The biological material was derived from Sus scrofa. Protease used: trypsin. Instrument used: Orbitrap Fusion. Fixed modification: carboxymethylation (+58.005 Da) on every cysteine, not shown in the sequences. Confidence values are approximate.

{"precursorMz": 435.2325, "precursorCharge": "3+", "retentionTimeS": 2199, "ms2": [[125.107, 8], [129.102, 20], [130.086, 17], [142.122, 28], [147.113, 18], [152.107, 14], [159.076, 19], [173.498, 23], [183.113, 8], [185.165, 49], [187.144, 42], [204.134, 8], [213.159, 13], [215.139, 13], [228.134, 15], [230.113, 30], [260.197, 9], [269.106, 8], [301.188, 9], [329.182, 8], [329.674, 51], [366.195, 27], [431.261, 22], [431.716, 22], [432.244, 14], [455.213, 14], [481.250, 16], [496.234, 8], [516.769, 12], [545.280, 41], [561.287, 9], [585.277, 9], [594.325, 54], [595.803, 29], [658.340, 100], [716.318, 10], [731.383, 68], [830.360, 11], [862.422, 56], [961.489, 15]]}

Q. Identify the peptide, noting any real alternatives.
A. LTGAVMHYGNLK 0.99

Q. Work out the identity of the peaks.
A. 147.11 y(1) +K | 260.20 y(2) +L | 431.26 y(4) +GN | 594.33 y(5) +Y | 731.38 y(6) +H | 366.20 y(6)²⁺ | 862.42 y(7) +M | 431.72 y(7)²⁺ | 961.49 y(8) +V | 481.25 y(8)²⁺ | 516.77 y(9)²⁺ +A | 545.28 y(10)²⁺ +G | 595.80 y(11)²⁺ +T | 215.14 b(2) +LT | 129.10 y(1)-H2O | 130.09 y(1)-NH3 | 187.14 a(2) | 159.08 internal TG | 228.13 internal NL | 230.11 internal TGA | 269.11 internal MH | 329.18 internal TGAV

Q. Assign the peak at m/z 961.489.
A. m/z 961.489 is due to y(8), that is, the last 8 residues (VMHYGNLK), charge 1+.

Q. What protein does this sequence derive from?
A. Myosin-2 (MYH2, Q9TV63), residues 355 to 366 (shared; other genes: 5).